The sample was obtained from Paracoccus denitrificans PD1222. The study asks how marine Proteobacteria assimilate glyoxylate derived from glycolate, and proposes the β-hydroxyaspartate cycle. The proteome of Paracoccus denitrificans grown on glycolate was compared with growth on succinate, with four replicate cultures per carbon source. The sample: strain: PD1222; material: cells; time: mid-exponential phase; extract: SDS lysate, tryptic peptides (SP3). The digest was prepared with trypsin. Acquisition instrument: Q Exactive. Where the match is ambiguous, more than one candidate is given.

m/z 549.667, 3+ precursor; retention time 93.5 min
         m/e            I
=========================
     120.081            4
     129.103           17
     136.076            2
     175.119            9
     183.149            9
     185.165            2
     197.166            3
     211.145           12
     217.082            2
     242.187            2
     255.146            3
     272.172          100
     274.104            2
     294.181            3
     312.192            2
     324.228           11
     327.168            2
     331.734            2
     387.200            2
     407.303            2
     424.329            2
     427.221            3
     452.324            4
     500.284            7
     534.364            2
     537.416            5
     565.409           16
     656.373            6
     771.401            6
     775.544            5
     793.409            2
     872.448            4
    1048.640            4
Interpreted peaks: 272.172 y2, 565.409 b5, 211.145 int. LP, 324.228 int. LPI, 183.149 int. LP-CO, 175.119 y1, 500.284 y4, 656.373 y6, 771.401 y7, 775.544 b7, 537.416 a5, 872.448 y8, 452.324 b4, 1048.640 b10, 255.146 y2-NH3, 427.221 int. PLTD, 294.181 int. PLT-H2O, 312.192 int. PLT, 274.104 int. TDG, 242.187 b2, 331.734 b6 2+, 534.364 int. PILPL, 387.200 y3, 217.082 int. TD, 424.329 a4
Suggested sequence: KLPILPLTDGVIDPR, probability 0.99
Modified residues: none
Molecular formula: C76H131N19O21
From protein: Cobalamin biosynthesis protein CobW (Pden_2531, A1B524)
Organism: Paracoccus denitrificans